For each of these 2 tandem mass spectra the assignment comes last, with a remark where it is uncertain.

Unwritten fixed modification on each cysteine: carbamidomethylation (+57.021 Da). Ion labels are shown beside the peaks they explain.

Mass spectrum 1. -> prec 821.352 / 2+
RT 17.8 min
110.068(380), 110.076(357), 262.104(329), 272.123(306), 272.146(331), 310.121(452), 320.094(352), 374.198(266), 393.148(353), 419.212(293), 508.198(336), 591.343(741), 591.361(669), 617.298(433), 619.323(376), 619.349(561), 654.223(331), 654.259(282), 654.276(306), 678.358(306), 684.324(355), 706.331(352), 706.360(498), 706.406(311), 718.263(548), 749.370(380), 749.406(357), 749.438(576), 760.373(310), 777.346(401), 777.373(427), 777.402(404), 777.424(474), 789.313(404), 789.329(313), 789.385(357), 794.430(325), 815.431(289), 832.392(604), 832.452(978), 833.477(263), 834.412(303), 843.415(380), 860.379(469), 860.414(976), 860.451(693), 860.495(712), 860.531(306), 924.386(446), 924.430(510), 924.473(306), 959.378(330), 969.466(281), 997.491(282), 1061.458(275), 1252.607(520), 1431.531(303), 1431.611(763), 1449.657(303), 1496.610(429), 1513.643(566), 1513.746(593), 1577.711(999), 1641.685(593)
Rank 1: unidentified

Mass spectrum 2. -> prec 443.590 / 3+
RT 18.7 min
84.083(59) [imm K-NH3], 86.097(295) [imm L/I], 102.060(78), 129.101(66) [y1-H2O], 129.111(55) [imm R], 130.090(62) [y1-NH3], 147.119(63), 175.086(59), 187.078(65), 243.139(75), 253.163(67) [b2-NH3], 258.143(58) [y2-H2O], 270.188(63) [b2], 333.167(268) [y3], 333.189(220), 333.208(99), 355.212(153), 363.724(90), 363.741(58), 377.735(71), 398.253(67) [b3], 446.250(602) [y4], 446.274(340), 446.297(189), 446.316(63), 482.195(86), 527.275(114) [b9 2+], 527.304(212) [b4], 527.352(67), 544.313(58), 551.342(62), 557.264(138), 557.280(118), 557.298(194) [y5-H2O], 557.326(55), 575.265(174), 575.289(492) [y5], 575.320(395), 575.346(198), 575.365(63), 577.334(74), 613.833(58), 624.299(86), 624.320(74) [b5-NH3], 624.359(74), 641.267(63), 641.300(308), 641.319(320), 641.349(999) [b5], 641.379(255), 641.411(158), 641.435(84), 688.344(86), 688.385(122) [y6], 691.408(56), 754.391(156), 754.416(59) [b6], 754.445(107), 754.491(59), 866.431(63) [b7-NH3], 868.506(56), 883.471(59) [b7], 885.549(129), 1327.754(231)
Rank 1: LRQENIELGEK
Certainty: high
Mods: none | Intensity explained: 43% | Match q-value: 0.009 | Order not shown by the fragments: L1-R2, E10-K11

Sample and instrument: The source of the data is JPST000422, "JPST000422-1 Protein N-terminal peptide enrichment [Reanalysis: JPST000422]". Sample details: run type: fraction series; organism: Homo sapiens; strain: HEK293T; material: cells; extract: TrypN digest, SCX salt gradient fractionation; fraction: SCX fraction 34. The proteins were cleaved with trypsin. MS/MS acquired on Orbitrap Fusion Lumos.